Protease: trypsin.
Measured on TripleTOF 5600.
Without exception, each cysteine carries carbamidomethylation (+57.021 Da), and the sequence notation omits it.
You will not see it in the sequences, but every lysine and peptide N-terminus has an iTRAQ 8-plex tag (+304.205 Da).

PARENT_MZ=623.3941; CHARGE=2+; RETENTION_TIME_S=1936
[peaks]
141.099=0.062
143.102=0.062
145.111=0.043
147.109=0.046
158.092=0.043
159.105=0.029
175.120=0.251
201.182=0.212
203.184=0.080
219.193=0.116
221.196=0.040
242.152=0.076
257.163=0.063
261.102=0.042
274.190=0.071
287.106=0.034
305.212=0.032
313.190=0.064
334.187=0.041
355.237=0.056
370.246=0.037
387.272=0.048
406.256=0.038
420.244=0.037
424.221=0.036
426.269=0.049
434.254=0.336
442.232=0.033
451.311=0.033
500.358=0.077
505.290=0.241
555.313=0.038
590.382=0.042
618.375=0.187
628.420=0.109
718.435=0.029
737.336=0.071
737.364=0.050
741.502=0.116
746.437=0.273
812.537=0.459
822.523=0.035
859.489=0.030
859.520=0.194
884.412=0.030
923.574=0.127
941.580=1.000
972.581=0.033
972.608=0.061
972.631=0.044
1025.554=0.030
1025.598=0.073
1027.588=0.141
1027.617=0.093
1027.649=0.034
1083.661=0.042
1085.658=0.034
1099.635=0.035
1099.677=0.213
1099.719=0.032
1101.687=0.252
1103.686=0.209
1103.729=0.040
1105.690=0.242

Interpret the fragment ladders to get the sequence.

With m/z 623.3941 and charge 2+, the precursor has a neutral mass of 1244.774 Da.

With water plus a proton (19.018) as the starting point, the y ladder from the C-terminus reads:
y1 175.120: +156.102 = R
y2 274.190: +99.070 = V
y3 387.272: +113.082 = L/I
y4 500.358: +113.086 = L/I
y5 628.420: +128.062 = Q
y6 741.502: +113.082 = L/I
y7 812.537: +71.035 = A
Beyond the last y ion, up to the whole peptide (MH+): 433.24 = E with the terminal +304.21

We read the b series from the N-terminus, starting from a proton (1.007):
b1 434.254: +433.247 = E with the terminal +304.21
b2 505.290: +71.036 = A
b3 618.375: +113.085 = L/I
b4 746.437: +128.062 = Q
b5 859.520: +113.083 = L/I
b6 972.608: +113.088 = L/I
Whole peptide (MH+, less water) minus the last b ion: 255.16 = a gap, perhaps R + V

We match the spectrum to EAIQLIVR, calculated mass 1244.776 Da. The masses do not tell L from I, so that choice is not read from the ladders.

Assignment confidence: high
Ions assigned: y1 +R 175.120; y2 +V 274.190; y3 +I 387.272; y4 +L 500.358; y5 +Q 628.420; y6 +I 741.502; y7 +A 812.537; b1 +E 434.254; b2 +A 505.290; b3 +I 618.375; b4 +Q 746.437; b5 +L 859.520; b6 +I 972.608; y1-NH3 158.092; y2-NH3 257.163; y3-NH3 370.246; a1 406.256; a3 590.382; internal AIQ 313.190; internal IQL 355.237; internal AIQL 426.269; cleaved tag 305.212